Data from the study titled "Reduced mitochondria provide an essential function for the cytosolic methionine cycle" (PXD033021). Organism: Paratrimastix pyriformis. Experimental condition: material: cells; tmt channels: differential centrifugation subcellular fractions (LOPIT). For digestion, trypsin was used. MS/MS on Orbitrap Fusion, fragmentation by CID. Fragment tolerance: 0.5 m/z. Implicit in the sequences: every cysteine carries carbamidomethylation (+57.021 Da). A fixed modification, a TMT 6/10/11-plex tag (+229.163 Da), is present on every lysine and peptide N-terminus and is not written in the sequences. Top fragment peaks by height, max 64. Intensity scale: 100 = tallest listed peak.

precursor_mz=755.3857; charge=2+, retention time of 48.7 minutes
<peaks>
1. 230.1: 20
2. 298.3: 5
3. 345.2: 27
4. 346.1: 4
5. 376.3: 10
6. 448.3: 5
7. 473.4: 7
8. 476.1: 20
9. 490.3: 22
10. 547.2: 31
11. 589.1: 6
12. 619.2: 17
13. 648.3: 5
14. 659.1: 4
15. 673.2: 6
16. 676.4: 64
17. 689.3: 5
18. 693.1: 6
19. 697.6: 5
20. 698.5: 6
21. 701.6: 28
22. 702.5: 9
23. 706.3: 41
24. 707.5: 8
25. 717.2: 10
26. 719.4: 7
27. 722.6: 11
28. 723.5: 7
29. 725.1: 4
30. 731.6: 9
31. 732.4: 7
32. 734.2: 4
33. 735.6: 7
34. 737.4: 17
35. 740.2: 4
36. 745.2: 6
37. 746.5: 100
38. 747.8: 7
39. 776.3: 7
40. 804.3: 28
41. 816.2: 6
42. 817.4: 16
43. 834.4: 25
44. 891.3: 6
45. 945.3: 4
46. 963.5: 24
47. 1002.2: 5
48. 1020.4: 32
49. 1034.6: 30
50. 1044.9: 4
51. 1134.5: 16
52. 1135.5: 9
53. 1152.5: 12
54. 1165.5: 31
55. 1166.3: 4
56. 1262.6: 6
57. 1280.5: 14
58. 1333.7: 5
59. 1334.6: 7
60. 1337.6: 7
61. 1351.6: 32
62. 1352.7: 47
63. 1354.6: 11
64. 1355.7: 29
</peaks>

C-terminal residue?
K, that is, lysine.

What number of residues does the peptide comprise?
9 residues in total.

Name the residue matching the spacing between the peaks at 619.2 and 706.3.
The residue mass of serine (S) is 87.0, which matches the gap of 87.1.

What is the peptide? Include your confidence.
1. DMAEQSENK - 99%

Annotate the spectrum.
b1 345.2
y1 376.3
a2 448.3
b2 476.1
y2 490.3
b3 547.2
y3 619.2
a4 648.3
b4 676.4
y4-NH3 689.3
y4 706.3
y4 isotope 707.5
prec-H2O++ 746.5
a5 776.3
b5 804.3
y5-NH3 817.4
y5 834.4
b6 891.3
y6 963.5
b7 1020.4
y7 1034.6
b8 1134.5
b8 isotope 1135.5
y8 1165.5

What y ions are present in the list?
y1, y2, y3, y4, y5, y6, y7 and y8.

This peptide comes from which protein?
SPFH domain/Band 7 family protein (PAPYR_3685, A0ABQ8UNB1), residues 299 to 307.